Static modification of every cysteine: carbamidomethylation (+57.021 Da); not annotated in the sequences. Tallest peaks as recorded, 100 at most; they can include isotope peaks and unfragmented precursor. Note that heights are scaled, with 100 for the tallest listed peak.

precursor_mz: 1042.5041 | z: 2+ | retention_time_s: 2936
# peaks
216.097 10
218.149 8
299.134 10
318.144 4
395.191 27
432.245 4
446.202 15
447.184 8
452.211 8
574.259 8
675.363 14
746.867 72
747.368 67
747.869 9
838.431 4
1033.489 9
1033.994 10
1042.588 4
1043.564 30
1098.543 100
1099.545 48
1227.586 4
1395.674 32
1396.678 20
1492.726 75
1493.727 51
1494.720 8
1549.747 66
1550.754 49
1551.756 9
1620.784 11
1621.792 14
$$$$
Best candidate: not identified
Neutral mass: 2082.994 Da

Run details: Digested with trypsin. For these measurements the instrument was Q Exactive HF.